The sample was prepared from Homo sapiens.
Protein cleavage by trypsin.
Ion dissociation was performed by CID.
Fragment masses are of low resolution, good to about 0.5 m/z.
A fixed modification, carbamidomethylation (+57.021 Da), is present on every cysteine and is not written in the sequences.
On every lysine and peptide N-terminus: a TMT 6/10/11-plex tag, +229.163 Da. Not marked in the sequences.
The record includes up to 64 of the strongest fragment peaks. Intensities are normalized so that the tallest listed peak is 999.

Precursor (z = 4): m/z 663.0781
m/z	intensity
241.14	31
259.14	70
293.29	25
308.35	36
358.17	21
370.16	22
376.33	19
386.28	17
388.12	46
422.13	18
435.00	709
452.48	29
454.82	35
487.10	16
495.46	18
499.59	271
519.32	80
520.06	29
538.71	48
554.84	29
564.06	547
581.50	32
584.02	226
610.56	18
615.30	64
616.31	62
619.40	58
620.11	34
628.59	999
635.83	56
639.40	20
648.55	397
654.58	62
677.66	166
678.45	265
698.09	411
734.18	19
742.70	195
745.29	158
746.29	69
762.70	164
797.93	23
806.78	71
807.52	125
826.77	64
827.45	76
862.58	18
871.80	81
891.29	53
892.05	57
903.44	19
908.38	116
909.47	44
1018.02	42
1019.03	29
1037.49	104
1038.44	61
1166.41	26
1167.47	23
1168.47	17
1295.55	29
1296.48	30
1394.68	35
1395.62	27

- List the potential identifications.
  {"EEQEYEEEVEEEPRPAAK": "99%"}

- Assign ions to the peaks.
  376.33 [y1], 615.30 [y4], 308.35 [y4++], 435.00 [y6++], 499.59 [y7++], 564.06 [y8++], 628.59 [y9++], 677.66 [y10++], 742.70 [y11++], 871.80 [y13++], 616.31 [b3], 745.29 [b4], 908.38 [b5], 1037.49 [b6], 519.32 [b6++], 1166.41 [b7], 584.02 [b7++], 1295.55 [b8], 648.55 [b8++], 1394.68 [b9], 698.09 [b9++], 762.70 [b10++], 826.77 [b11++], 358.17 [y1-H2O], 619.40 [y9-H2O++], 797.93 [y12-H2O++], 746.29 [b4 isotope], 909.47 [b5 isotope], 1038.44 [b6 isotope], 1167.47 [b7 isotope], 1395.62 [b9 isotope]